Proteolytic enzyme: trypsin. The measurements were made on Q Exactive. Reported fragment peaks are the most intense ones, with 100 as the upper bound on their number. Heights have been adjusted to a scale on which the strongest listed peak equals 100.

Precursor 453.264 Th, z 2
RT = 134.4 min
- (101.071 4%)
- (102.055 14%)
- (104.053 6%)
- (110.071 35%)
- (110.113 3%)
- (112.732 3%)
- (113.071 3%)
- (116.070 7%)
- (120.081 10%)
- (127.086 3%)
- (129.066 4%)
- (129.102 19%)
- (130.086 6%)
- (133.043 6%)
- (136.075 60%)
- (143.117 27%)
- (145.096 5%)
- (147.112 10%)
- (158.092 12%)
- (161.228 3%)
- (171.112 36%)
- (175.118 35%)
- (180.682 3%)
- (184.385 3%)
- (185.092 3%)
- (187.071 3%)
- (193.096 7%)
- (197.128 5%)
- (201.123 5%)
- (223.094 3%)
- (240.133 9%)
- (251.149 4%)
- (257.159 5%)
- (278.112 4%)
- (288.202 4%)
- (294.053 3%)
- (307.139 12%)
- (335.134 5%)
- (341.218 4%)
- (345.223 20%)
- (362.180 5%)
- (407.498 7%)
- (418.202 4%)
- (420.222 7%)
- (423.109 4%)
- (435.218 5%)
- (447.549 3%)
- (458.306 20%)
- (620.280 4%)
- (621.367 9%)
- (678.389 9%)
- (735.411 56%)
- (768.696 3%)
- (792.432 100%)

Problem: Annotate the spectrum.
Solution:
imm. Y 136.075
a(2) 143.117
y(1)-NH3 158.092
b(2) 171.112
y(1) 175.118
int(GGY) 278.112
y(2) 288.202
int(GGGY) 335.134
y(3) 345.223
y(4) 458.306
y(5) 621.367
y(6) 678.389
y(7) 735.411
y(8) 792.432

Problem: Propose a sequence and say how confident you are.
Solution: LGGGYLGLR - secure, 99%

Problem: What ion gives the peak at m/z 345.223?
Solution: At m/z 345.223 the ion is y(3), which denotes the last 3 residues (GLR), charge 1+.